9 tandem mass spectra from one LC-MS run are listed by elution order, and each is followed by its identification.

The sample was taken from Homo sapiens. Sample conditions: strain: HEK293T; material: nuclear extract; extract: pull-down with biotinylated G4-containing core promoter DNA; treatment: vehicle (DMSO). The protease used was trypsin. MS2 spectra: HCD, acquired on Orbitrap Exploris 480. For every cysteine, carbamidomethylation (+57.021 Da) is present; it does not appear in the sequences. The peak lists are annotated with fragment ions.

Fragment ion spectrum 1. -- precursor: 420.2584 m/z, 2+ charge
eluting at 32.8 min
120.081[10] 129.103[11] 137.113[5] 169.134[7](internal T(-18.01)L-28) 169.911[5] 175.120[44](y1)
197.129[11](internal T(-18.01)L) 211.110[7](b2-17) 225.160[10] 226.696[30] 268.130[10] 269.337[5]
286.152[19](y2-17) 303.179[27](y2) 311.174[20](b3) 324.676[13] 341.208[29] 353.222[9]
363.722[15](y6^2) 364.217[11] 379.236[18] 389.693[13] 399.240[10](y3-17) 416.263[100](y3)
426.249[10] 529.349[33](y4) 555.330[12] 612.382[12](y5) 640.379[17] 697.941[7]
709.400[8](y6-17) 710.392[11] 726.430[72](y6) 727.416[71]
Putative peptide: LNT(-18.01)LLQR
Estimated confidence: 90%
Lower-ranked matches: none in contention
Mods: dehydration on T3
Elemental formula: C37H66N12O10
Matched intensity: 56%
Backbone bonds with an ion: 6 of 6
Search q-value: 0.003

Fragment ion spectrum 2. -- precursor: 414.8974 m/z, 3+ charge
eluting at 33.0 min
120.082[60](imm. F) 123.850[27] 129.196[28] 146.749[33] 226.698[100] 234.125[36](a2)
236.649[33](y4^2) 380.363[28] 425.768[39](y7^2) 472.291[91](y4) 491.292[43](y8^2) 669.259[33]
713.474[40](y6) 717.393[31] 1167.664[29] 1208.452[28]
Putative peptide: NFMHLKPISR
Estimated confidence: 90%
Lower-ranked matches: none in contention
Mods: none
Elemental formula: C56H91N17O13S
Matched intensity: 50%
Backbone bonds with an ion: 4 of 9
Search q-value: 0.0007
Protein: Splicing factor U2AF 35 kDa subunit (U2AF1, Q01081)
Protein positions: 170-179

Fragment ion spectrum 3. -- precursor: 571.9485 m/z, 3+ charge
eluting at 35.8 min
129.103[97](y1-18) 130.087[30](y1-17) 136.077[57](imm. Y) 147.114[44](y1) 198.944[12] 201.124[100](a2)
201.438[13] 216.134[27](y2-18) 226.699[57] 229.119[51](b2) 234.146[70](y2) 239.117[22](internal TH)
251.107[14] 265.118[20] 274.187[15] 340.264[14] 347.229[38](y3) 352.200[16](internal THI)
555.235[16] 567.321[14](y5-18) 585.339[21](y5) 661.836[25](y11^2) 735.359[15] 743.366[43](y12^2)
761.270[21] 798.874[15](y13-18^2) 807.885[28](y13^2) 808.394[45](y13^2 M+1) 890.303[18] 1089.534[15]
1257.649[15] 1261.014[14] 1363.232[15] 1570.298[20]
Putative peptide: VEYSEEELKTHISK with a sodium ion in place of a proton (+21.982 Da) (unlocalised)
Estimated confidence: 90%
Lower-ranked matches: none in contention
Protein: X-ray repair cross-complementing protein 6 (XRCC6, P12956)
Protein positions: 557-570

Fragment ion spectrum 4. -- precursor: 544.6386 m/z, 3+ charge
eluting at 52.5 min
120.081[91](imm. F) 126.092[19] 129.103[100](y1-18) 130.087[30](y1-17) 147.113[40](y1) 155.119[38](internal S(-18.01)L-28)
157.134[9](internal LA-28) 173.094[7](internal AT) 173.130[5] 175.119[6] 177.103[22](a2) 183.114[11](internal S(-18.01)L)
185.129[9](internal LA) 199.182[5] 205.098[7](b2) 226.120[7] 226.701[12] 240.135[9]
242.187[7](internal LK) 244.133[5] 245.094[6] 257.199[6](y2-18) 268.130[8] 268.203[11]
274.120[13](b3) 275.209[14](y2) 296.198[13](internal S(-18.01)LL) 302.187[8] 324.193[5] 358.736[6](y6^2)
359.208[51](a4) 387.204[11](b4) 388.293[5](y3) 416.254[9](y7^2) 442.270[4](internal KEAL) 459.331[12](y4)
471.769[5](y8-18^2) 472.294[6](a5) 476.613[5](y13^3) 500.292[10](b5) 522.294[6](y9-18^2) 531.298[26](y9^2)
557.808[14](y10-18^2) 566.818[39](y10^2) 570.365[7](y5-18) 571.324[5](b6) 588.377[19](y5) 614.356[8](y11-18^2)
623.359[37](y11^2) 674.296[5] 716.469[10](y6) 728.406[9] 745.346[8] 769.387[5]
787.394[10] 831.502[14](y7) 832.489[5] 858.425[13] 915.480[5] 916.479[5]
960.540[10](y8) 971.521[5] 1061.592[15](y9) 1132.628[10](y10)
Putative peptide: GFS(-18.01)LLATEDKEALKK
Estimated confidence: 85%
Lower-ranked matches: none of these (15%)
Mods: dehydration on S3
Elemental formula: C74H122N18O23
Matched intensity: 81%
Backbone bonds with an ion: 13 of 14
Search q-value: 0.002
Protein: Poly [ADP-ribose] polymerase 1 (PARP1, P09874)
Protein positions: 183-197

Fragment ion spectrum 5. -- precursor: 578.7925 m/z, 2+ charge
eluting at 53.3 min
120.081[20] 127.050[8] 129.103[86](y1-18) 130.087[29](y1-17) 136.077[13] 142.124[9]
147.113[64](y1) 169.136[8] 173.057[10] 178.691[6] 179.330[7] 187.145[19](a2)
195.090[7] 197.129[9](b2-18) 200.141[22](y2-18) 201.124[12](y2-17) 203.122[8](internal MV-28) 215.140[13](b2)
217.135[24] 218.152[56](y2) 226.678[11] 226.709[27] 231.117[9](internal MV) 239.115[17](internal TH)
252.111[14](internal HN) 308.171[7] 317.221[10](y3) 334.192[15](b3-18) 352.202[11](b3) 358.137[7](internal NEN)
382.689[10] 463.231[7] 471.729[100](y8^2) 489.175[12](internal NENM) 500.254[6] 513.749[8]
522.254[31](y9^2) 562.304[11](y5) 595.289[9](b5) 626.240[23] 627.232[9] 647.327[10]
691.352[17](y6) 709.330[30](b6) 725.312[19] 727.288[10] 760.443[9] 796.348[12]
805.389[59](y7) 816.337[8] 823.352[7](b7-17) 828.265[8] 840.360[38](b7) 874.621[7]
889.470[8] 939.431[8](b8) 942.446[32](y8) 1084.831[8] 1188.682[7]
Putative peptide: LTHNENMVAK
Estimated confidence: 99%
Lower-ranked matches: none in contention
Mods: none
Elemental formula: C48H81N15O16S
Matched intensity: 70%
Backbone bonds with an ion: 9 of 9
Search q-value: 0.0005
Protein: Large ribosomal subunit protein uL1 (RPL10A, P62906)
Protein positions: 138-147

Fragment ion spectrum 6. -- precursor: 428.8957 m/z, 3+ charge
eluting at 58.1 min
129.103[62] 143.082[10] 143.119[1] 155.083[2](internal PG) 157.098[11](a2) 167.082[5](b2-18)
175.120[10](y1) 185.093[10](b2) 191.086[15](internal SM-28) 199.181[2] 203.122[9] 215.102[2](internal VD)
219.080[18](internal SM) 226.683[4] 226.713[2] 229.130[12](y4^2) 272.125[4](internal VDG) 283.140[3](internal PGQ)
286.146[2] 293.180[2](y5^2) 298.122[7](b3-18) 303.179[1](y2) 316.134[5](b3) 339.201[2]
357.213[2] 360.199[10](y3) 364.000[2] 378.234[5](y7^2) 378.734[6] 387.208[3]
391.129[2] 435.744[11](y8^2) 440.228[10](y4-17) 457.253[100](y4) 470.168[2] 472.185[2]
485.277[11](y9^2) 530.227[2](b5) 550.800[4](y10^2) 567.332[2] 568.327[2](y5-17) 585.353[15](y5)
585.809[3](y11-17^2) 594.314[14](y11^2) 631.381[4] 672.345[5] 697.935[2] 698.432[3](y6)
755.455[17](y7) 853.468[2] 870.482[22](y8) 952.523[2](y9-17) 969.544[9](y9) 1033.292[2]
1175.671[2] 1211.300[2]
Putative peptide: PSMVDGLKPGQR
Estimated confidence: 99%
Lower-ranked matches: none in contention
Mods: none
Elemental formula: C54H93N17O17S
Matched intensity: 72%
Backbone bonds with an ion: 11 of 11
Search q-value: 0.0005
Protein: DNA topoisomerase 2-alpha (TOP2A, P11388)
Protein positions: 716-727

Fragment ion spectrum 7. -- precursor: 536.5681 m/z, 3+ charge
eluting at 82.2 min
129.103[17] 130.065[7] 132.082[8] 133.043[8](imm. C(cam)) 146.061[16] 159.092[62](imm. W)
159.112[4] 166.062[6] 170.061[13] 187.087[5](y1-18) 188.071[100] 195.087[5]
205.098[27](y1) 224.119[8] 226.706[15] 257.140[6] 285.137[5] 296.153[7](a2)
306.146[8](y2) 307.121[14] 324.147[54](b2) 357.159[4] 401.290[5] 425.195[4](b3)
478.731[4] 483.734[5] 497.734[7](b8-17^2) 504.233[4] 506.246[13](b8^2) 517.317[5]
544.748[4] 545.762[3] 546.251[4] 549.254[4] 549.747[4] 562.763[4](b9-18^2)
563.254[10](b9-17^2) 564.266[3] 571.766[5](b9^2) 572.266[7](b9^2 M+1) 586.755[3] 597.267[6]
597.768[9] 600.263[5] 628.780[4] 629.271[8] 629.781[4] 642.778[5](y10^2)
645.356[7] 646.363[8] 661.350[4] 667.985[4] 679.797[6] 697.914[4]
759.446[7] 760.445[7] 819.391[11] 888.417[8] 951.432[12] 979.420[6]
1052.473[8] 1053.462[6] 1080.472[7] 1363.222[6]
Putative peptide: WHTGERPFMCTW
Estimated confidence: 99%
Lower-ranked matches: none in contention
Mods: only the fixed ones
Elemental formula: C73H98N20O18S2
Matched intensity: 35%
Backbone bonds with an ion: 6 of 11
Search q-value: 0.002
Protein: Transcription factor Sp1 (SP1, P08047)
Protein positions: 649-660

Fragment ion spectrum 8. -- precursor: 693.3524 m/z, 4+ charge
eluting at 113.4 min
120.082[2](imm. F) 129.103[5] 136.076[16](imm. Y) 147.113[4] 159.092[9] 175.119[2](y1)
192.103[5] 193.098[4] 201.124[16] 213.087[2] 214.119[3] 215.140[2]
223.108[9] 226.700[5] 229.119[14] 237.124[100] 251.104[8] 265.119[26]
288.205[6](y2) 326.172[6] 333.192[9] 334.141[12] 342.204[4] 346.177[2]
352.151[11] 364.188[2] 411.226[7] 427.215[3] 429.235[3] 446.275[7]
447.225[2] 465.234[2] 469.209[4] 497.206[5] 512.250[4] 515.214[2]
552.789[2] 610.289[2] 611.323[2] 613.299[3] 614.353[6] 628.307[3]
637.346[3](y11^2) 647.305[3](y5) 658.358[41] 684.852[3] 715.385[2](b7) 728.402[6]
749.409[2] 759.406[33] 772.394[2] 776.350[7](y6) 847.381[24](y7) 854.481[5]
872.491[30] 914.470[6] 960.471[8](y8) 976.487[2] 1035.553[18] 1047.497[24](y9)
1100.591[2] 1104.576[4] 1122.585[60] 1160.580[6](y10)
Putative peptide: KPGGFDISLFYRDIISIAEDEDLR as its M+1 isotope
Estimated confidence: 90%
Lower-ranked matches: none in contention
Mods: none
Elemental formula: C125H193N31O40
Matched intensity: 16%
Backbone bonds with an ion: 10 of 23
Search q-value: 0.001
Protein: X-ray repair cross-complementing protein 6 (XRCC6, P12956)
Protein positions: 207-230

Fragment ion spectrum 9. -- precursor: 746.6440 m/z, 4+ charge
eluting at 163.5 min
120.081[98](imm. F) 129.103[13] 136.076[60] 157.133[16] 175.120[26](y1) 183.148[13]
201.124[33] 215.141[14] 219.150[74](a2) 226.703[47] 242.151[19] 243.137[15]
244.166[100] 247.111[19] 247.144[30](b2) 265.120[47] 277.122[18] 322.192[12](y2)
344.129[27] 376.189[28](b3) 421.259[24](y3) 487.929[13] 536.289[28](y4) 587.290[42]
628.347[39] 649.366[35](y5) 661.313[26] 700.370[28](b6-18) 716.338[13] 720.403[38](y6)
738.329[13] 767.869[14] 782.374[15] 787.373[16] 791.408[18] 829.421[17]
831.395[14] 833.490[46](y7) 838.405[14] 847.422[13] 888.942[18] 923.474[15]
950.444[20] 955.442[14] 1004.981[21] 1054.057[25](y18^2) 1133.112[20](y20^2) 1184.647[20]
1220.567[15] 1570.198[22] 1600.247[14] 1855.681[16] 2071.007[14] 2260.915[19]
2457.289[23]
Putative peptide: VFELQTSACQILHGHTDIVLALDVFR as its M+1 isotope
Estimated confidence: 90%
Lower-ranked matches: none in contention
Mods: only the fixed ones
Elemental formula: C134H212N36O39S
Matched intensity: 35%
Backbone bonds with an ion: 11 of 25
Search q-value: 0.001
Protein: Transducin beta-like protein 3 (TBL3, Q12788)
Protein positions: 361-386